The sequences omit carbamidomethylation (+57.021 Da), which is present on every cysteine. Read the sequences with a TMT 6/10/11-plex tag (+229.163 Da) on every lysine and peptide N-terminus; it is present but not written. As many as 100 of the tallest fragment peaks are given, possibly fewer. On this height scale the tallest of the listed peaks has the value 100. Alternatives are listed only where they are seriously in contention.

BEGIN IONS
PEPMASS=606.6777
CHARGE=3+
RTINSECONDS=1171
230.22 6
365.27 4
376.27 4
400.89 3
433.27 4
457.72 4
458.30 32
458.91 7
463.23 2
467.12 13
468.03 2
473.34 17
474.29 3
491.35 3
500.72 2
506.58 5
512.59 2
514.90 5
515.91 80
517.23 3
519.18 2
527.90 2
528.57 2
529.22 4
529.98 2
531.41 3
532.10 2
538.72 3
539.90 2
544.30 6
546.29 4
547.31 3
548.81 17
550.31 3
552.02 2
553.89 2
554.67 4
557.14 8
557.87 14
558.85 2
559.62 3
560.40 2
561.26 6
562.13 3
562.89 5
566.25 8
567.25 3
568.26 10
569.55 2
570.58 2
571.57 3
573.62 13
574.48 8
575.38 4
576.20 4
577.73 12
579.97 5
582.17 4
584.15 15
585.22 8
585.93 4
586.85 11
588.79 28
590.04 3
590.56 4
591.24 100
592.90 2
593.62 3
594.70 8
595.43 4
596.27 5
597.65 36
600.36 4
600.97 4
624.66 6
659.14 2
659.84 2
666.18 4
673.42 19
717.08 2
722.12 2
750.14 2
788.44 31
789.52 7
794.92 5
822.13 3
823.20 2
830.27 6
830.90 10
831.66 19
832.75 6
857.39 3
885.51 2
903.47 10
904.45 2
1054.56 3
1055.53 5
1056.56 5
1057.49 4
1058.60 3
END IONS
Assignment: KAAADDGEEPK
Conf.: 99%
Mods: only the fixed ones; Monoisotopic mass: 1817.0139 Da; Matched intensity: 26%; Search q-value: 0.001; Source protein: DNA repair nuclease/redox regulator APEX1 (Apex1, P28352); Residues: 7-17; Precursor neutral mass: 1817.011 Da
Peak labels:
- 515.91: b6++
- 458.30: b5++
- 788.44: y5
- 673.42: b9++
- 473.34: y2
- 903.47: y6
- 789.52: y5 M+1
- 376.27: y1
- 474.29: y2 M+1
- 904.45: y6 M+1

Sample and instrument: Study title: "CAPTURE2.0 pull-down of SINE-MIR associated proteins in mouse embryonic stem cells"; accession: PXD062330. Material from Mus musculus was analysed. Digested with trypsin. The peptide ions were fragmented by CID; the mass spectrometer was Orbitrap Eclipse. Fragment tolerance: 0.5 m/z.